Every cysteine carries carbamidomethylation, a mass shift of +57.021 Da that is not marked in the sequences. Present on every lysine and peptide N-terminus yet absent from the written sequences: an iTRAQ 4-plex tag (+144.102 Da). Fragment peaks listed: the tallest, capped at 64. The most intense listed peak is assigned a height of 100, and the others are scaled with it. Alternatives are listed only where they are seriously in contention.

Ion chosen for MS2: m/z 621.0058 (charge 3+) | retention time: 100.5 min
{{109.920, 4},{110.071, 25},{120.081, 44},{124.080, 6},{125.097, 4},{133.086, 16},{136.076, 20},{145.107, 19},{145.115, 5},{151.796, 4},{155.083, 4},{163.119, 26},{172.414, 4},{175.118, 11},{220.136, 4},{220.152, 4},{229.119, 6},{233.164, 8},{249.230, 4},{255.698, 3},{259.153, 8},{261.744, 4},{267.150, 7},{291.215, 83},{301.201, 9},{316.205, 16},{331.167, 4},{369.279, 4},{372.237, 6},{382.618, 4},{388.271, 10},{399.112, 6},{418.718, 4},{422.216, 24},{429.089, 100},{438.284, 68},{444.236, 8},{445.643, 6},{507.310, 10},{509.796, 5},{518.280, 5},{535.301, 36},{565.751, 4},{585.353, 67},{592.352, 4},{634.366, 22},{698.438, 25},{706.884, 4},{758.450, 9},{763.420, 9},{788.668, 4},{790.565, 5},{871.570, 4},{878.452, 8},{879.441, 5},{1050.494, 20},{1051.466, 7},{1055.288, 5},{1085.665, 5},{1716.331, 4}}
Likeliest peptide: NYIVEDGDIIFFK
Confidence: 99%
PTMs: only the fixed ones; Chemical formula: C83[13C]6H133N17[15N]2O24; Theoretical neutral mass: 1859.9913 Da; Precursor error: +2.3 ppm; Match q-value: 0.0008; Organism: Homo sapiens; Order taken from the database: E5-D8
Fragment annotation:
291.215 → y1
438.284 → y2
585.353 → y3
120.081 → F immonium
535.301 → b3
698.438 → y4
422.216 → b2
634.366 → b4
1050.494 → b8
136.076 → Y immonium
507.310 → a3
259.153 → b1
229.119 → int. VE

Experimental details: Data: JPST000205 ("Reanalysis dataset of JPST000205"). Organism: Homo sapiens. Experimental condition: strain: HCT116; material: cells; health: colorectal cancer; itraq mix: metastatic clone (116, 117) vs non-metastatic parent clone (114, 115). Protein cleavage by trypsin. MS/MS acquired on LTQ Orbitrap Velos.